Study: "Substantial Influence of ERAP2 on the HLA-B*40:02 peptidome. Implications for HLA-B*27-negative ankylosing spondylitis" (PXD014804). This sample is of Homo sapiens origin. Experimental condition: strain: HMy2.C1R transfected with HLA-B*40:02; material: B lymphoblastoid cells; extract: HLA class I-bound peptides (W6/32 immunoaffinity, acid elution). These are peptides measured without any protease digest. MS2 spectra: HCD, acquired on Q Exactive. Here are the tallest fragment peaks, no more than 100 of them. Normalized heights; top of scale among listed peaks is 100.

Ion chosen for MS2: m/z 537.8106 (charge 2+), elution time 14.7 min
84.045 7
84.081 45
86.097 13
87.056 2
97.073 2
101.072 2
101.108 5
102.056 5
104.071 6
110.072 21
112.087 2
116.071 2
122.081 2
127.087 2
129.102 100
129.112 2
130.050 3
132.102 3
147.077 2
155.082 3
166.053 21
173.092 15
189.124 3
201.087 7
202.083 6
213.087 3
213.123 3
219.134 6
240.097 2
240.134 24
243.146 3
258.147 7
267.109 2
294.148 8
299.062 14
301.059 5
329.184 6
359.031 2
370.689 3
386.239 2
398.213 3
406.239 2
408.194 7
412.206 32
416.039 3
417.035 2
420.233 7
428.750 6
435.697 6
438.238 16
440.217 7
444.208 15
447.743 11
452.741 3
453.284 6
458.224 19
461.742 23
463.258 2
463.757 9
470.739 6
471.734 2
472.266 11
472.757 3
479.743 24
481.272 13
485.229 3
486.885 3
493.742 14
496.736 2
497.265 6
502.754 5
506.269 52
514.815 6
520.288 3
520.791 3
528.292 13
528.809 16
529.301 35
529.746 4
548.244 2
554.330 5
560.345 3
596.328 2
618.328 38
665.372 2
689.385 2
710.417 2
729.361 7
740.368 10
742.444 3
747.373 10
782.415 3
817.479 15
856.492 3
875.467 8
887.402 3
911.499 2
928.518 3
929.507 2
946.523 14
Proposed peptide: KEKEKVNSL
Confidence: 0.99
PTMs: none | Chemical formula: C46H83N13O16 | Calculated monoisotopic mass: 1073.6081 Da | Error: -1.3 ppm | Backbone bonds with an ion: 7 of 8 | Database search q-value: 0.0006 | From protein: Golgin subfamily A member 3 (GOLGA3, Q08378) | Protein positions: 1183-1191 | Species: Homo sapiens | Precursor neutral mass: 1073.607 Da | Residues whose order the peaks leave open: K5-V6
Marked peaks:
132.102  y1
219.134  y2
560.345  y5
689.385  y6
817.479  y7
946.523  y8
258.147  b2
386.239  b3
742.444  b6
856.492  b7
428.750  b7++
472.266  b8++
928.518  y8-H2O
929.507  y8-NH3
240.134  b2-H2O
420.233  b7-NH3++
463.258  b8-H2O++
463.757  b8-NH3++
101.108  a1
528.809  parent-H2O++
529.301  parent-NH3++
84.045  E-H2O immonium
84.081  K-NH3 immonium
86.097  L/I immonium
87.056  N immonium
102.056  E immonium